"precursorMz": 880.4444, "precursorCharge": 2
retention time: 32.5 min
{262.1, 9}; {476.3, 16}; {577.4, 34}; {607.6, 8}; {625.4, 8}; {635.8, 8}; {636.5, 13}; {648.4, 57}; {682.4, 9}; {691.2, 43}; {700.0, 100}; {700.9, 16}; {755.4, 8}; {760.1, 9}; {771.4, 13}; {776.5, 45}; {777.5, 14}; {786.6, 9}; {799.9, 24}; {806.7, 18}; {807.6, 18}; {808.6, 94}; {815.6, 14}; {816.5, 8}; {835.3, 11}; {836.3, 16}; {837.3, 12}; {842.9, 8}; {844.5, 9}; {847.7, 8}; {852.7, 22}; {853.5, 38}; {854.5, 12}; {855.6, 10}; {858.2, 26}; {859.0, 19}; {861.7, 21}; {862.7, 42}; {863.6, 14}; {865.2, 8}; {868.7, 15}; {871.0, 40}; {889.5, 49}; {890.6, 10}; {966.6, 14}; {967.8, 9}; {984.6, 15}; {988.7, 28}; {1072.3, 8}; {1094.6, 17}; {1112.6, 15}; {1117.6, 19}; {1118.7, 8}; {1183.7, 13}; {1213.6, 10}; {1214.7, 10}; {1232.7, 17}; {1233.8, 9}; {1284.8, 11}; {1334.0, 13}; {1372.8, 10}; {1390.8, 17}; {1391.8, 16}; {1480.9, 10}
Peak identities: 262.1 -> y2; 476.3 -> y4; 577.4 -> y5; 648.4 -> y6; 776.5 -> y7; 889.5 -> y8; 988.7 -> y9; 1117.6 -> y10; 1232.7 -> y11; 1390.8 -> y13; 760.1 -> y14++; 808.6 -> y15++; 984.6 -> b10; 1112.6 -> b11; 1183.7 -> b12; 1284.8 -> b13; 625.4 -> b7-H2O; 755.4 -> b8-NH3; 966.6 -> b10-H2O; 1094.6 -> b11-H2O; 1480.9 -> b15-H2O; 871.0 -> precursor-H2O++; 777.5 -> y7 isotope; 890.6 -> y8 isotope; 1118.7 -> y10 isotope; 1233.8 -> y11 isotope; 1391.8 -> y13 isotope
Match: SGPQGTDEVLQATTISR
Est. probability: 0.99
Modified residues: none
Chemical formula: C72H122N22O29
Monoisotopic mass: 1758.8748 Da
Explained intensity: 48%
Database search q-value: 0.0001
Source protein: Enoyl-CoA hydratase/isomerase domain-containing protein (Tb11.01.1910, Q383R4)
Species: Trypanosoma brucei
Measured neutral mass: 1758.874 Da

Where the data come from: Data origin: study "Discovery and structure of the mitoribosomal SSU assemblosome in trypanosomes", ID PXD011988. The origin of the sample is Trypanosoma brucei brucei TREU927. Sample conditions: strain: TREU927; material: affinity-purified mitoribosomal small subunit assembly intermediate. Peptides were generated by digestion with trypsin. Acquisition was done on LTQ Orbitrap Elite. Expect fragment mass errors of up to 0.5 m/z.